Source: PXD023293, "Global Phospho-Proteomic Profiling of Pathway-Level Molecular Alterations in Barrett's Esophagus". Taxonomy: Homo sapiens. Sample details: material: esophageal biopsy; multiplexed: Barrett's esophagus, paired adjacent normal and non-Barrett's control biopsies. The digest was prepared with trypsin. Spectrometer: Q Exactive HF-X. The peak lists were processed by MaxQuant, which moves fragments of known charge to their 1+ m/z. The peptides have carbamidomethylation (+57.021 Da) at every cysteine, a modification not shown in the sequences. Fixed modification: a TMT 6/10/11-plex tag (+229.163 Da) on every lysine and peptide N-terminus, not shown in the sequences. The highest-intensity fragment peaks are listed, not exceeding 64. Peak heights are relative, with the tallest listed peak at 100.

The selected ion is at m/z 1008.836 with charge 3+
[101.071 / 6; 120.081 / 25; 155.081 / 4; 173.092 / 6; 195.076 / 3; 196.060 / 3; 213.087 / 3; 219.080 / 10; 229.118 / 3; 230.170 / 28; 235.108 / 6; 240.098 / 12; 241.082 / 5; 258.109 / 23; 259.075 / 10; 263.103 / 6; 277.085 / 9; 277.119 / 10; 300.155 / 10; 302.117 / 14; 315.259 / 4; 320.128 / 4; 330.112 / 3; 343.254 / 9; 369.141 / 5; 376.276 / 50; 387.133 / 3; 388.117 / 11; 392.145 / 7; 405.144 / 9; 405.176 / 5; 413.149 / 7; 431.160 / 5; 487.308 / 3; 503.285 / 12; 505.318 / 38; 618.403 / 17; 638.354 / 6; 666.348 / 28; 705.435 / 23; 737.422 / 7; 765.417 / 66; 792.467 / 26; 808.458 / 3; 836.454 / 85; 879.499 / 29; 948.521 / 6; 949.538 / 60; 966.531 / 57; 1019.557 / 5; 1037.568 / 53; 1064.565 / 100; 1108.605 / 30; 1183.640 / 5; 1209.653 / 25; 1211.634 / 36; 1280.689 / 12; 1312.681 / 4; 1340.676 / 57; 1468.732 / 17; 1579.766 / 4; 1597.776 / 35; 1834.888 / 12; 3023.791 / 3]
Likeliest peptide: LCYVALDFEQEM[+15.9949]ATAASSSSLEK (99%)
Modifications: oxidation on M12
Intensity explained: 95%
Annotated peaks: 1064.565 -> b7, 836.454 -> b5, 765.417 -> b4, 949.538 -> b6, 1340.676 -> b9, 966.531 -> y7, 1037.568 -> y8, 376.276 -> y1, 505.318 -> y2, 1211.634 -> b8, 1597.776 -> b11, 1108.605 -> y9, 879.499 -> y6, 230.170 -> tag ion, 666.348 -> b3, 792.467 -> y5, 120.081 -> immonium F, 1209.653 -> y10, 258.109 -> int(EQ), 705.435 -> y4, 618.403 -> y3, 1468.732 -> b10, 302.117 -> int(M[+15.9949]AT-H2O), 503.285 -> b2, 1280.689 -> y11, 240.098 -> int(EQ-H2O), 277.119 -> int(FE), 300.155 -> int(ALD), 219.080 -> int(M[+15.9949]A), 259.075 -> int(EM[+15.9949]-H2O), 277.085 -> int(EM[+15.9949]), 405.144 -> int(QEM[+15.9949]), 343.254 -> b1, 737.422 -> a4, 392.145 -> int(DFE), 235.108 -> int(DF-CO), 638.354 -> a3, 173.092 -> int(AT), 263.103 -> int(DF), 948.521 -> y7-H2O, 101.071 -> immonium Q, 405.176 -> int(FEQ), 1183.640 -> a8, 1019.557 -> y8-H2O, 1579.766 -> b11-H2O, 1312.681 -> a9, 155.081 -> int(AT-H2O), 320.128 -> int(M[+15.9949]AT), 315.259 -> a1, 229.118 -> int(LD), 387.133 -> int(QEM[+15.9949]-H2O), 808.458 -> a5, 487.308 -> y2-H2O